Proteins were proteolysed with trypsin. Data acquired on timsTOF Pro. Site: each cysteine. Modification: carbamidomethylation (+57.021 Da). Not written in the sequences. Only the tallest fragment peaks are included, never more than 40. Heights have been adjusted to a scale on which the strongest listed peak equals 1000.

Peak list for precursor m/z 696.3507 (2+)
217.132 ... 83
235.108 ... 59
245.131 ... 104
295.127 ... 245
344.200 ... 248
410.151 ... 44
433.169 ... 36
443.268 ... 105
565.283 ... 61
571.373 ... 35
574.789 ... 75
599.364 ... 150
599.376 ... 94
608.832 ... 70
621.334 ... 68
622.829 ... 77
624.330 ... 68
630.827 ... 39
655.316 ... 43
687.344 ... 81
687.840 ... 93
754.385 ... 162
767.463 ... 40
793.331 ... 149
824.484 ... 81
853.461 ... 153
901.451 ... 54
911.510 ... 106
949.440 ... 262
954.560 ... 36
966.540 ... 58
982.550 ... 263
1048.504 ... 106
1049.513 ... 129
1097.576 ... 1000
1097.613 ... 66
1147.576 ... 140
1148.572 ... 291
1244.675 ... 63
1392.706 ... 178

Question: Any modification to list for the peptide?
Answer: No modification to report.

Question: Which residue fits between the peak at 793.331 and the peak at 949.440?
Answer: Subtraction gives 156.109, which matches the residue mass of arginine (R) (156.101).

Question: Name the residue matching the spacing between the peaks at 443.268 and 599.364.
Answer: Gap 156.096: arginine (R), residue mass 156.101.

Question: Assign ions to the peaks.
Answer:
y2	295.13
y3	410.15
y8	793.33
y9	949.44
y10	1048.50
y11	1147.58
y12²⁺	630.83
b2	245.13
b3	344.20
b4	443.27
b5	599.36
b7	767.46
b8	824.48
b9	911.51
b10	982.55
b11	1097.58
b12²⁺	622.83
y11-H2O²⁺	565.28
a5	571.37
prec-H2O²⁺	687.34
prec-NH3²⁺	687.84
y10 iso1	1049.51

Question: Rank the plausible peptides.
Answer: MLVVRPAGSADFE
Match probability: 0.99